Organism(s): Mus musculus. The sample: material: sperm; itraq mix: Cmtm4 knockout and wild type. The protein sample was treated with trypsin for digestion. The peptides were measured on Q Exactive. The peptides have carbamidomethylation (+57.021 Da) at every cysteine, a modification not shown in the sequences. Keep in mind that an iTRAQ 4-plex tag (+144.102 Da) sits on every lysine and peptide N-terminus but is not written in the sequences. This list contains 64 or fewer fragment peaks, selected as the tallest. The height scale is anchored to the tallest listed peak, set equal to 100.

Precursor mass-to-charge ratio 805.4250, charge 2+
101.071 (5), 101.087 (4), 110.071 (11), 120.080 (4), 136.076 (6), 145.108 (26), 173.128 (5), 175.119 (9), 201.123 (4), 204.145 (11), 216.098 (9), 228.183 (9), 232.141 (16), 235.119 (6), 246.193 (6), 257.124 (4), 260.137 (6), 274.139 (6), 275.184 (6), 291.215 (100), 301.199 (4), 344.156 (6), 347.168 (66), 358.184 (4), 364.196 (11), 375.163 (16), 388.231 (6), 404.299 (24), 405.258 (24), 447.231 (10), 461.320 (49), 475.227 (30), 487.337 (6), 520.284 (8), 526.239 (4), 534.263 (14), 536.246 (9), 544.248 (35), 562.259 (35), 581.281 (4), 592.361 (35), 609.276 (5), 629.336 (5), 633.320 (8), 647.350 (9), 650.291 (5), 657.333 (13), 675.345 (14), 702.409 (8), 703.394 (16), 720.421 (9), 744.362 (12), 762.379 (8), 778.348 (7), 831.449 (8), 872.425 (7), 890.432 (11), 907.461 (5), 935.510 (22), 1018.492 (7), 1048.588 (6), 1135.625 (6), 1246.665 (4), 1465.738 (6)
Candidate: SDQSLSQQMGLK
ID confidence: 99%
Formula: C61[13C]6H116N18[15N]2O23S; Monoisotopic mass: 1608.8385 Da; Matched intensity: 74%; Backbone bonds with an ion: 11 of 11; From protein: Izumo sperm-egg fusion protein 1 (Izumo1, Q9D9J7); Order taken from the database: none
Marked peaks: 291.22: y1+, 347.17: b2+, 461.32: y3+, 562.26: b4+, 592.36: y4+, 544.25: b4-H2O+, 475.23: b3+, 145.11: whole tag, 404.30: y2+, 935.51: y7+, 232.14: b1+, 703.39: y5-NH3+, 675.35: b5+, 534.26: a4+, 657.33: b5-H2O+, 744.36: b6-H2O+, 204.15: a1+, 890.43: b7+, 447.23: a3+, 647.35: a5+, 216.10: int QS, 720.42: y5+, 831.45: y6-NH3+, 762.38: b6+, 872.43: b7-H2O+, 1018.49: b8+, 1135.63: y9+, 344.16: int SQQ, 1048.59: y8+, 101.07: imm Q, 173.13: int SL-CO, 1246.67: y10-NH3+, 257.12: int QQ, 201.12: int SL